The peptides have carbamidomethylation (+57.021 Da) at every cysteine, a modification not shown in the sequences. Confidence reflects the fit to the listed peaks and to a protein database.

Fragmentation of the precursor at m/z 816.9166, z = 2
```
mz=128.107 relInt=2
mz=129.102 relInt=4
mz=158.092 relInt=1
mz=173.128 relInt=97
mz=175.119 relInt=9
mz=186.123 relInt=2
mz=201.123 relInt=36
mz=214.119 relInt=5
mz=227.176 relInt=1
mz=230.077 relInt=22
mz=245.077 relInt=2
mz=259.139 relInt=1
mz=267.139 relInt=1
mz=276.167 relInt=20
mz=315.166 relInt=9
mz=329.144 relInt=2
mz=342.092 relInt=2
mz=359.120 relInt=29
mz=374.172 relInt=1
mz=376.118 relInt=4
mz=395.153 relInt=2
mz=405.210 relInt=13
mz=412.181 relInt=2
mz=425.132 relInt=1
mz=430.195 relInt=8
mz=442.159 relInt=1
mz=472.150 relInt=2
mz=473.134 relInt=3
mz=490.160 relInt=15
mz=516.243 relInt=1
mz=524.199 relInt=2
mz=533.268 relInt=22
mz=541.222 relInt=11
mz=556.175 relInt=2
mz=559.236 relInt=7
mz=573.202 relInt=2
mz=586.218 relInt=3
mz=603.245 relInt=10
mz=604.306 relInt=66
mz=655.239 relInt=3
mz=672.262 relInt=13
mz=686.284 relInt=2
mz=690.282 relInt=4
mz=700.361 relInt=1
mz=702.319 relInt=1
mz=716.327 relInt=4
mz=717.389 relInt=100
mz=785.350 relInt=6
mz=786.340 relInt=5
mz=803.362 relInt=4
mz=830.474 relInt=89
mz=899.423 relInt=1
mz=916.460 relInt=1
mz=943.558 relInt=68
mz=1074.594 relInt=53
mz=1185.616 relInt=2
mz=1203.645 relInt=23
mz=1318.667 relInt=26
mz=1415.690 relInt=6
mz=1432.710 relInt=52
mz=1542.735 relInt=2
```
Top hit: TVNDEMLIIAQETR
ID confidence: 0.99
Mods: none
Calculated mass: 1631.8189 Da
Bonds covered: 12 of 13
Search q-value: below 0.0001
Protein's organism: Nitrososphaera viennensis
Residues the ladder does not order: T1-V2
Fragment assignments: 158.092 -> y1-17; 173.128 -> a2; 175.119 -> y1; 186.123 -> VN-28 internal; 201.123 -> b2; 214.119 -> VN internal; 227.176 -> LI internal; 230.077 -> ND internal; 245.077 -> DE internal; 259.139 -> y2-17; 276.167 -> y2; 315.166 -> b3; 329.144 -> VND internal; 359.120 -> NDE internal; 374.172 -> EML internal; 376.118 -> DEM internal; 405.210 -> y3; 412.181 -> b4-18; 430.195 -> b4; 490.160 -> NDEM internal; 516.243 -> y4-17; 533.268 -> y4; 541.222 -> b5-18; 559.236 -> b5; 604.306 -> y5; 672.262 -> b6-18; 690.282 -> b6; 700.361 -> y6-17; 717.389 -> y6; 785.350 -> b7-18; 786.340 -> b7-17; 803.362 -> b7; 830.474 -> y7; 899.423 -> b8-17; 943.558 -> y8; 1074.594 -> y9; 1203.645 -> y10; 1318.667 -> y11; 1415.690 -> y12-17; 1432.710 -> y12

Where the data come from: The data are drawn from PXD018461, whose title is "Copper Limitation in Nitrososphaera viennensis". Organism of origin: Nitrososphaera viennensis EN76. Protease for the digest: trypsin. MS used: Q Exactive Plus. Processing: isotope clusters collapsed and converted to charge 1; other peaks left as measured.